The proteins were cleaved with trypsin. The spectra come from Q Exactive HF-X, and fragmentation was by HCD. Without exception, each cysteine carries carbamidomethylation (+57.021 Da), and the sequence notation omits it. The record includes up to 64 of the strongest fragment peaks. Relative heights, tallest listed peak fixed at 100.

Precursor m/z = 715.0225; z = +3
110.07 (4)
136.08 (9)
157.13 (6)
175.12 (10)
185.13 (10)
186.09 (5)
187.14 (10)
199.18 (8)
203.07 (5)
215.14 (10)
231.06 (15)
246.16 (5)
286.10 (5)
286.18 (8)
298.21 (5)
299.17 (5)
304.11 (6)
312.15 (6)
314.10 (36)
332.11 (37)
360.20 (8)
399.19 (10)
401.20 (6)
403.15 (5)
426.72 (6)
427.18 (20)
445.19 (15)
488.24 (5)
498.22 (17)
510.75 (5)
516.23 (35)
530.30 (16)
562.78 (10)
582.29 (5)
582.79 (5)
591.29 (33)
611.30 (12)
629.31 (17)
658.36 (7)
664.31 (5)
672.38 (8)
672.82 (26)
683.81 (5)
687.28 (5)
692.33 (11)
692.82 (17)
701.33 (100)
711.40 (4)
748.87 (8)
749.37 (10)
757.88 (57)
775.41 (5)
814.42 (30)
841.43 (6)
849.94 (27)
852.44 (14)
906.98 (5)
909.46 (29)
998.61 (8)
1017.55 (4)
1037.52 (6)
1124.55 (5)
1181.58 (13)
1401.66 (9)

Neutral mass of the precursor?
2142.046 Da. Working: subtract the proton mass 1.00728 from the m/z, then multiply by 3.

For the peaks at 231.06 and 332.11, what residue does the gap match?
The peaks are 101.05 apart, matching threonine (T) with residue mass 101.05.

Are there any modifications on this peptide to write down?
Modifications to report: none.

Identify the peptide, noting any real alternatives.
#1 DDTLALIGYGSQGHGQGLNAR	99%

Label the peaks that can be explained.
110.07 = immonium H, 136.08 = immonium Y, 157.13 = internal LA-CO, 175.12 = y_1, 185.13 = internal LA, 186.09 = internal QG, 187.14 = internal TL-CO, 203.07 = a_2, 215.14 = internal TL, 231.06 = b_2, 246.16 = y_2, 286.18 = internal TLA, 298.21 = internal LAL, 299.17 = internal QGL, 304.11 = a_3, 314.10 = b_3-H2O, 332.11 = b_3, 360.20 = y_3, 401.20 = internal DTLA, 426.72 = y_8^2+, 427.18 = b_4-H2O, 445.19 = b_4, 488.24 = a_5, 498.22 = b_5-H2O, 510.75 = y_10-NH3^2+, 516.23 = b_5, 530.30 = y_5, 562.78 = y_11^2+, 582.29 = y_12-H2O^2+, 582.79 = y_12-H2O^2+ 13C, 591.29 = y_12^2+, 611.30 = b_6-H2O, 629.31 = b_6, 658.36 = y_6, 664.31 = y_13-NH3^2+, 672.82 = y_13^2+, 692.33 = y_14-H2O^2+, 692.82 = y_14-NH3^2+, 701.33 = y_14^2+, 748.87 = y_15-H2O^2+, 749.37 = y_15-NH3^2+, 757.88 = y_15^2+, 814.42 = y_16^2+, 841.43 = y_17-NH3^2+, 849.94 = y_17^2+, 852.44 = y_8, 909.46 = y_9, 1037.52 = y_10, 1124.55 = y_11, 1181.58 = y_12, 1401.66 = y_14

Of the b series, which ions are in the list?
b2, b3, b4, b5 and b6.